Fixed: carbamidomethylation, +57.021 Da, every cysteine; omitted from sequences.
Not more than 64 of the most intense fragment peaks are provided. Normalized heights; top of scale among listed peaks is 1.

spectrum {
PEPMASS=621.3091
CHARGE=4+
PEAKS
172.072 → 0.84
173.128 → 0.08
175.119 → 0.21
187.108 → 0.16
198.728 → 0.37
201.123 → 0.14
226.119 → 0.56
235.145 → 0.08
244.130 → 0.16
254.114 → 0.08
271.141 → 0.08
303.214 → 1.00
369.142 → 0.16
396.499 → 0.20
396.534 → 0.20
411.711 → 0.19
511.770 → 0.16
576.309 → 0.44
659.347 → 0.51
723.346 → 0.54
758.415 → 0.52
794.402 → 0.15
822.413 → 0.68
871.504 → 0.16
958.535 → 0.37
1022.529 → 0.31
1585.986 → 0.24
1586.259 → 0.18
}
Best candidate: GNVDVDKLNGDWFSIVM(+15.99)ASDKR
Chance of being right: 0.90
Modified residues: oxidation on M17 | Theoretical neutral mass: 2481.1958 Da | Backbone bonds with an ion: 8 of 21 | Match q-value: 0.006 | Neutral mass: 2481.207 Da | Order not fixed by the main ion series: G1-N2, D4-F13, S14-I15, A18-D20
Peaks accounted for:
b(2)	172.072
internal-SI-CO	173.128
y(1)	175.119
internal-SI	201.123
internal-DK	244.130
b(3)-NH3	254.114
b(3)	271.141
y(2)	303.214
b(4)-NH3	369.142
y(7)²⁺	411.711
y(9)²⁺	511.770
y(5)	576.309
y(6)-CH4SO	659.347
y(6)	723.346
y(7)-CH4SO	758.415
y(7)	822.413
y(8)-CH4SO	871.504
y(9)-CH4SO	958.535
y(9)	1022.529

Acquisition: Sample organism: Rattus norvegicus. Proteins were cut into peptides with trypsin.